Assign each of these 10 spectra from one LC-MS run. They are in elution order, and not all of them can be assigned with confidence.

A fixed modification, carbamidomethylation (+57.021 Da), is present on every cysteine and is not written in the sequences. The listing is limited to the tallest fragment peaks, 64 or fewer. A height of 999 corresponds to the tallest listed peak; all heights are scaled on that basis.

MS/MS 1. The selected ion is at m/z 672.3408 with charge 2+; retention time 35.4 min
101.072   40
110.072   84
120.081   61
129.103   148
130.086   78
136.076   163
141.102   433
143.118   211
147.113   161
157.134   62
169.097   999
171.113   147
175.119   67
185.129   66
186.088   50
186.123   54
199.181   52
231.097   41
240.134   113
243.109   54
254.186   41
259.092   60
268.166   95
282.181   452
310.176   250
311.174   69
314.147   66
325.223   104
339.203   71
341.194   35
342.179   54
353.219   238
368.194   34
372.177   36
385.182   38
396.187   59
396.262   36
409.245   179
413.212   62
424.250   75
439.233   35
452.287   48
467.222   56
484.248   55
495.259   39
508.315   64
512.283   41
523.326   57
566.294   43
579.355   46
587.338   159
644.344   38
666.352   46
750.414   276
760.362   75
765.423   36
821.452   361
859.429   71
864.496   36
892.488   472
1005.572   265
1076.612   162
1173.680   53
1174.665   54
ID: GLTENNAGVFHGK
Conf.: 0.45
Identified fragments:
143.118,a2
147.113,y1
129.103,y1-H2O
171.113,b2
110.072,imm H
130.086,y1-NH3
120.081,imm F
186.123,y2-H2O
341.194,y3

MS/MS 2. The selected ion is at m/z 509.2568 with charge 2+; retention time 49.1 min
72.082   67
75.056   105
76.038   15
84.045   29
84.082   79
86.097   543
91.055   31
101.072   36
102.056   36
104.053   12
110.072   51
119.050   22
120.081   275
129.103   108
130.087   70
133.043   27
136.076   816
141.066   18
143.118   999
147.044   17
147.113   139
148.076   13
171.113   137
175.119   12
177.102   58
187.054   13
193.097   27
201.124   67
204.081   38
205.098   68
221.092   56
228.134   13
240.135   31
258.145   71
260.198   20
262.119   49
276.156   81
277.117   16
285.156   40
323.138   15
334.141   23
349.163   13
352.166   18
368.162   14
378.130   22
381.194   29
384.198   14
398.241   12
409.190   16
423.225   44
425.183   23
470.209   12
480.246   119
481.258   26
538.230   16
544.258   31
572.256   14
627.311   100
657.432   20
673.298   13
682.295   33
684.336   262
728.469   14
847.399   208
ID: GIYGFGFEK
Conf.: 0.99
Identified fragments:
143.118,a2
136.076,imm Y
86.097,imm L/I
120.081,imm F
684.336,y6
847.399,y7
147.113,y1
171.113,b2
480.246,y4
129.103,y1-H2O
627.311,y5
276.156,y2
84.082,imm K-NH3
258.145,y2-H2O
130.087,y1-NH3
205.098,internal GF
177.102,internal GF-CO
221.092,internal YG
262.119,internal GFG
423.225,y3
102.056,imm E
84.045,imm E-H2O
193.097,internal YG-CO
334.141,internal GFE
425.183,internal YGFG
352.166,internal FGF
409.190,internal GFGF
277.117,internal FE
368.162,internal YGF

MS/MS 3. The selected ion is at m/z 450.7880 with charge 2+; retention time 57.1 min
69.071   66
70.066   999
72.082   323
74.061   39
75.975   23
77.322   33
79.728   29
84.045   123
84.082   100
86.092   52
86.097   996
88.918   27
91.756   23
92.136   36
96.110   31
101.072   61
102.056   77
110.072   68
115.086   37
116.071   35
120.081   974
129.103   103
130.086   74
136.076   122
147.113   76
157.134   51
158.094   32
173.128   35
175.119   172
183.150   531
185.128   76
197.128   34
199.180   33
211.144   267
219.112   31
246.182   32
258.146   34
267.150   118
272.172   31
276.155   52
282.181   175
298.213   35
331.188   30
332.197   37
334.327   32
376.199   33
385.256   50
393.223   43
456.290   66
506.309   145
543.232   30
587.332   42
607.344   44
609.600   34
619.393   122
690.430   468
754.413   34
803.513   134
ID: PLAIIAFR
Conf.: 0.99
Identified fragments:
70.066,imm P
86.097,imm L/I
120.081,imm F
183.150,a2
690.430,y6
211.144,b2
282.181,b3
175.119,y1
506.309,y4
803.513,y7
619.393,y5
185.128,internal LA
157.134,internal LA-CO
393.223,y3
332.197,internal IAF
298.213,internal LAI
376.199,y3-NH3
158.094,y1-NH3
219.112,internal AF

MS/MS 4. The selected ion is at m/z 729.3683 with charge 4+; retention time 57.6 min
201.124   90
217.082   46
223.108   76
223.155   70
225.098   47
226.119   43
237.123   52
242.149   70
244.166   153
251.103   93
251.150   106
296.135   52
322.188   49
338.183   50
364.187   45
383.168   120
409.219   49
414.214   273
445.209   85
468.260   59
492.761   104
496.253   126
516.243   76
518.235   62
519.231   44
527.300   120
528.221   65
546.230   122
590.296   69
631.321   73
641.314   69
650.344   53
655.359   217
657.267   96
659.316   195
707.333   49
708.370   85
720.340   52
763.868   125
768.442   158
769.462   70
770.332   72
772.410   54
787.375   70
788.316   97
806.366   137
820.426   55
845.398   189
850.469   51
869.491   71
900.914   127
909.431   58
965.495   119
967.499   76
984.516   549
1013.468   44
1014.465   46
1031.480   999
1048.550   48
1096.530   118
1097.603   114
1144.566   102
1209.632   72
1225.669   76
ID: YIHLQLTDIQYSASHIPQSEQW[Dioxidation]PK
Conf.: 0.90
Identified fragments:
1031.480,y8
984.516,b8
414.214,b3
655.359,b5
845.398,y14^2+
768.442,b6
244.166,y2
806.366,y6
900.914,y15-NH3^2+
763.868,y13^2+
383.168,internal SASH
527.300,b4
1097.603,b9
251.150,internal IH
492.761,b8^2+
1144.566,y9
251.103,internal YS
445.209,y3-NH3
223.108,y3-NH3^2+
967.499,b8-NH3
516.243,y8^2+
1225.669,b10
869.491,b7
242.149,internal LQ
223.155,internal IH-CO
641.314,y10^2+
590.296,y4
909.431,y15^2+
296.135,internal ASH
338.183,internal SHI
409.219,internal ASHI
225.098,internal SH
1014.465,y8-NH3
217.082,internal TD
1013.468,y8-H2O
226.119,internal PQ

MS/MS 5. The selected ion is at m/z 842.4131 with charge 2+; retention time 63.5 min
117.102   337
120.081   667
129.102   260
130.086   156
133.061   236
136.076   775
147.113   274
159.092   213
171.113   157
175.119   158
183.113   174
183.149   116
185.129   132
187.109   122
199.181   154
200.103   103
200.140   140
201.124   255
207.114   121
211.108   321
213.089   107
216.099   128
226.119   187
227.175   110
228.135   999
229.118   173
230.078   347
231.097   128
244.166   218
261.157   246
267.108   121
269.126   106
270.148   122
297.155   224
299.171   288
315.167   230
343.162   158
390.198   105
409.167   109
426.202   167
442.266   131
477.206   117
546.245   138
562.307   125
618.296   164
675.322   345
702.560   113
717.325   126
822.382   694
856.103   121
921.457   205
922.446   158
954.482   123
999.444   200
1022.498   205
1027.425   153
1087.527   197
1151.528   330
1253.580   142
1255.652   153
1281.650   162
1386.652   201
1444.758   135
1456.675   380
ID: VQASFETVFGGNWNK
Conf.: 0.99
Identified fragments:
228.135,b2
822.382,y7
120.081,imm F
1456.675,y13
675.322,y6
1151.528,y10
211.108,b2-NH3
299.171,b3
147.113,y1
129.102,y1-H2O
201.124,internal TV
261.157,y2
159.092,imm W
921.457,y8
1022.498,y9
183.113,internal TV-H2O
618.296,y5
130.086,y1-NH3
200.140,a2
231.097,internal ET
213.089,internal ET-H2O
200.103,internal QA

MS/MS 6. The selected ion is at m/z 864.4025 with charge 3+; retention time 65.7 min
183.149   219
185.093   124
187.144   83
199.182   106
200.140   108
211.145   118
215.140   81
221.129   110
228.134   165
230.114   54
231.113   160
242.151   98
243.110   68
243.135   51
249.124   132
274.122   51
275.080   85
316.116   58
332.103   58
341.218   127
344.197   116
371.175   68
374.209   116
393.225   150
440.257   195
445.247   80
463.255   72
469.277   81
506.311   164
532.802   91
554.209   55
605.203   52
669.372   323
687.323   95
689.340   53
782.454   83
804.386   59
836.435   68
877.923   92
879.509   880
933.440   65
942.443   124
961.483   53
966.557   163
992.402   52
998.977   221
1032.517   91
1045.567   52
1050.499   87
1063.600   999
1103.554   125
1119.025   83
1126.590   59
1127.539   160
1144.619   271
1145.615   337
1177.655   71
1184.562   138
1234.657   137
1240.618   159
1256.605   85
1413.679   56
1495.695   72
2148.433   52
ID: FTLTQCNTDNCGNPSPIYIAFR selected as M+2
Conf.: 0.85
Close rivals: FTLTQCN[Deamidated]TDNCGNPSPIYIAFR selected as M+1 [0.05]; FTLTQCNTDN[Deamidated]CGNPSPIYIAFR selected as M+1 [0.05]
Deamidation and a 13C precursor both add about 1 Da.
Identified fragments (best match):
1063.600,y9
879.509,y7
669.372,y5
183.149,internal PI-CO
440.257,y7^2+
506.311,y4
231.113,b2-H2O
393.225,y3
1234.657,y11
249.124,b2
185.093,internal PS
211.145,internal PI
374.209,internal PIY
344.197,b3-H2O
221.129,a2
275.080,internal CN
187.144,internal TL-CO
782.454,y6
215.140,internal TL
445.247,b4-H2O
463.255,b4
332.103,internal NCG
230.114,internal TQ
689.340,y12-NH3^2+

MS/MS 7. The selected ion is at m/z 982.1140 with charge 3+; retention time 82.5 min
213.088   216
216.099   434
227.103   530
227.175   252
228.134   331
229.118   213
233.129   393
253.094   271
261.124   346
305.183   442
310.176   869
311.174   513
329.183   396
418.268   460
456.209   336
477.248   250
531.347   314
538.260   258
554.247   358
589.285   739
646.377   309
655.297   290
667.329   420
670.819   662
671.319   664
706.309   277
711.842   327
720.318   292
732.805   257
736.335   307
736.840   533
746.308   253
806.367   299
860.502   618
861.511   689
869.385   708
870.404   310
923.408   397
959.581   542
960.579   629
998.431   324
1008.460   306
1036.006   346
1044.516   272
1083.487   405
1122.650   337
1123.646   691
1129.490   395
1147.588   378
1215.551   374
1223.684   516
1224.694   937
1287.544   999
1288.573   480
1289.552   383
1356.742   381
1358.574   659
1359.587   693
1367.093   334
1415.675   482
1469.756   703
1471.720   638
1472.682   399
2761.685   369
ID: YPETQVLAWHDMLASAMESDIEDYK selected as M+2
Conf.: 0.80
Close rivals: YPETQ[Deamidated]VLAWHDMLASAMESDIEDYK selected as M+1 [0.05]
Deamidation and a 13C precursor both add about 1 Da.
Identified fragments (best match):
1287.544,y11
310.176,y2
869.385,y7
1359.587,y12 isotope
671.319,b11^2+ isotope
670.819,b11^2+
1358.574,y12
736.840,b12^2+ isotope
311.174,internal TQV-H2O
667.329,y5
329.183,internal TQV
233.129,a2
554.247,y4
261.124,b2
456.209,internal PETQ
998.431,y8
736.335,b12^2+

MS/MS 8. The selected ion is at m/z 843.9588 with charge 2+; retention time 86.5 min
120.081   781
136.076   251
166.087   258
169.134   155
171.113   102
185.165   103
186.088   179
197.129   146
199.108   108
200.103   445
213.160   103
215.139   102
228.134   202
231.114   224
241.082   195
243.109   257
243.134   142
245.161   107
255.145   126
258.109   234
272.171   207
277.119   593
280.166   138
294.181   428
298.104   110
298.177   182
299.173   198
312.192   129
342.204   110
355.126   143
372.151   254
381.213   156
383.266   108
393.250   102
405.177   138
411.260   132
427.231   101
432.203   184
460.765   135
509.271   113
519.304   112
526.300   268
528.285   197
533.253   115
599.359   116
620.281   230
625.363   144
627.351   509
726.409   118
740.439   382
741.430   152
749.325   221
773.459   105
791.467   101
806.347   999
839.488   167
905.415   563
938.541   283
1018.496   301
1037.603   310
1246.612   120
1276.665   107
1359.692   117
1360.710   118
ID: VPTLPPVSFVIGGQEF
Conf.: 0.90
Identified fragments:
120.081,imm F
277.119,y2-H2O
627.351,internal PPVSFV
294.181,internal PPV
1037.603,b10
938.541,b9
166.087,y1
243.109,internal GGQ
372.151,internal GGQE
228.134,internal IGG
528.285,internal PPVSF
298.177,b3
381.213,internal PPVS
169.134,a2
197.129,b2
280.166,b3-H2O
405.177,y3-H2O
411.260,b4
312.192,internal PTL
383.266,a4
1276.665,y12
773.459,b8-H2O
393.250,b4-H2O
791.467,b8

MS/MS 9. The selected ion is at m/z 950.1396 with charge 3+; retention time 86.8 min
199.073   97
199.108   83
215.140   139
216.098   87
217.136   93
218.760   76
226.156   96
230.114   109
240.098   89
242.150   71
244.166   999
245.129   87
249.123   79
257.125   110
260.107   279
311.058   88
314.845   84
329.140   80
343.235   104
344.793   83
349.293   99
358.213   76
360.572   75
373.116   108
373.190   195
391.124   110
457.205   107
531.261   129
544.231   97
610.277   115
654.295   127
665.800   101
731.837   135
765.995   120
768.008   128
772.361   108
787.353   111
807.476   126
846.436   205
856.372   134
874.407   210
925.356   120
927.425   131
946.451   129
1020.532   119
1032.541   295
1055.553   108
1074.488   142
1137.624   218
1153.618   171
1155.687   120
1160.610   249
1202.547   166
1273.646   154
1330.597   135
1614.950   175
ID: MGSAALEDVAEQQMLIQSVCETLVPK selected as M+1
Conf.: 0.90
Identified fragments:
244.166,y2
1032.541,y9
1160.610,y10
874.407,b9
846.436,y7
373.190,internal QML
1202.547,b12
1074.488,b11
1330.597,b13
856.372,b9-H2O
927.425,b10-H2O
531.261,b6
230.114,internal SAA
457.205,internal AEQQ
343.235,y3
226.156,y2-H2O
216.098,internal GSA

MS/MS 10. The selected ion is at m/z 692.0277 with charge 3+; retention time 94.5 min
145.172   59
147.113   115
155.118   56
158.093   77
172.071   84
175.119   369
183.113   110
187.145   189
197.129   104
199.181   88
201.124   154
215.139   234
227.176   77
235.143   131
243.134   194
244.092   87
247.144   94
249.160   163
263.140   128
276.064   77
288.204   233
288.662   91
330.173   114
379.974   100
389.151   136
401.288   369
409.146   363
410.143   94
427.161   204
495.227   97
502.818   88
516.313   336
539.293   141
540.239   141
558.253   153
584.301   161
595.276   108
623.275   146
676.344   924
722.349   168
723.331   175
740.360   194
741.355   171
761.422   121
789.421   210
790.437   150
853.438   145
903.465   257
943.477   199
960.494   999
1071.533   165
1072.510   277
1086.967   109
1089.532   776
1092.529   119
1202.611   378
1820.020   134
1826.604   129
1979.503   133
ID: ENNSLVTIIEGNICDIIR selected as M+1
Conf.: 0.99
Identified fragments:
960.494,y8
676.344,y5
1089.532,y9
1202.611,y10
401.288,y3
175.119,y1
516.313,y4
1072.510,y9-NH3
903.465,y7
215.139,internal TI
288.204,y2
789.421,y6
427.161,b4-H2O
943.477,y8-NH3
740.360,b7-H2O
243.134,internal IE
187.145,internal TI-CO
741.355,b7-NH3
1071.533,y9-H2O
201.124,internal SL
558.253,b5
853.438,b8-H2O
540.239,b5-H2O
389.151,internal ICD
183.113,internal SL-H2O
197.129,internal TI-H2O
199.181,internal II-CO
244.092,b2
172.071,internal GN
158.093,y1-NH3
227.176,internal II
276.064,internal CD

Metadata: Proteolysis: trypsin. Tandem mass spectra were obtained by HCD.